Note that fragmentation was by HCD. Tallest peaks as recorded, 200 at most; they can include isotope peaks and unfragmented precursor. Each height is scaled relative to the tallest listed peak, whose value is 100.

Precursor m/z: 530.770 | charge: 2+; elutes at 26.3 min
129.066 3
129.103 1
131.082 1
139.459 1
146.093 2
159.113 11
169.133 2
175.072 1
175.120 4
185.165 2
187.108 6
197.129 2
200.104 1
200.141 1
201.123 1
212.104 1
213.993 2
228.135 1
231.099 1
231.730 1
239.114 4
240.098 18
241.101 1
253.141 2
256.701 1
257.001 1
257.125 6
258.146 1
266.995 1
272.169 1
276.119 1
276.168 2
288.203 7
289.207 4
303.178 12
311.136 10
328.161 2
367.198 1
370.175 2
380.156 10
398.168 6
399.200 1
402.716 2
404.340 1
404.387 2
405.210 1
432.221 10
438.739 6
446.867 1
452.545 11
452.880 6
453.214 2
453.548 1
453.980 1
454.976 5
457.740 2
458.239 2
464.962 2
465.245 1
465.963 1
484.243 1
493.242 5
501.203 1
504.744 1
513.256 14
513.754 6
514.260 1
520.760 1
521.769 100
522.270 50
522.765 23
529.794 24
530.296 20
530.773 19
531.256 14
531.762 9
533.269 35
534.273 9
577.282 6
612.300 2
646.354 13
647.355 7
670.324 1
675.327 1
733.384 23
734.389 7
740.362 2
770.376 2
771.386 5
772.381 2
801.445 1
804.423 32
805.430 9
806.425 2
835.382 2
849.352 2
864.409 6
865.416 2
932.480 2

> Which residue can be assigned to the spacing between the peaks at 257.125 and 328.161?
For a gap of 71.036, the match is alanine (A), with residue mass 71.037.

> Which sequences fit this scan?
QQASLTEQR
Assignment confidence: 0.90

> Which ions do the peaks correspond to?
175.12 is y1, 303.18 is y2, 432.22 is y3, 533.27 is y4, 646.35 is y5, 733.38 is y6, 367.20 is y6²⁺, 804.42 is y7, 402.72 is y7²⁺, 932.48 is y8, 257.13 is b2, 328.16 is b3, 457.74 is y8-H2O²⁺, 239.11 is b2-H2O, 240.10 is b2-NH3, 311.14 is b3-NH3, 398.17 is b4-NH3, 612.30 is b6-NH3, 740.36 is b7-H2O, 521.77 is precursor-H2O²⁺, 530.77 is precursor²⁺, 200.10 is int QA, 201.12 is int SL, 231.10 is int TE, 241.10 is b2-NH3 13C, 458.24 is y8-H2O²⁺ 13C, 522.27 is precursor-H2O²⁺ 13C, 534.27 is y4 13C, 647.36 is y5 13C, 734.39 is y6 13C, 805.43 is y7 13C, 806.43 is y7 13C2